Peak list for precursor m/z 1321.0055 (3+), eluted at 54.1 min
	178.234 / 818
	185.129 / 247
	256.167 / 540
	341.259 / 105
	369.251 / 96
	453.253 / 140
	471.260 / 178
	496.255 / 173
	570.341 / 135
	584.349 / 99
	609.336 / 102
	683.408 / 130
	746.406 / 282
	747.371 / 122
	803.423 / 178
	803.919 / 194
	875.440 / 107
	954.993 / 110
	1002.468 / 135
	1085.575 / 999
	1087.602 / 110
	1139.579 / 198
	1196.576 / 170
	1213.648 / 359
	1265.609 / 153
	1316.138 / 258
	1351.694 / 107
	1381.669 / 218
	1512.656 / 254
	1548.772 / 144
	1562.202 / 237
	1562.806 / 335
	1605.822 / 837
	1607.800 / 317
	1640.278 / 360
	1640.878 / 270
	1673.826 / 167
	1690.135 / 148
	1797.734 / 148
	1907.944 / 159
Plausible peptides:
1) LAALSQVGVVYVMTHDSVALGEDGPTHQPIEHLASYR: 90%
PTMs: none
Calculated monoisotopic mass: 3959.9840 Da
Precursor error: +2.7 ppm
Backbone bonds with an ion: 14 of 36
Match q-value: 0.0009
Source protein: Uncharacterized protein (I4F81_011448, A0ACC3CFC2)
Protein positions: 519-555
Precursor neutral mass: 3959.995 Da
Explained peaks:
185.13 → b2+
256.17 → b3+
341.26 → a4+
369.25 → b4+
496.26 → y4+
584.35 → b6+
609.34 → y5+
683.41 → b7+
746.41 → y6+
803.42 → y14++
803.92 → y14++ 13C
875.44 → y7+
1085.58 → y9+
1196.58 → y22++
1213.65 → y10+
1548.77 → y13+
1605.82 → y14+

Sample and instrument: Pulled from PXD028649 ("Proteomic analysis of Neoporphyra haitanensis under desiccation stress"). The sample was taken from Pyropia haitanensis. Sample details: material: thalli; treatment: hydrated (control). The digest was prepared with trypsin. The peptide ions were fragmented by HCD; the mass spectrometer was Orbitrap Fusion Lumos.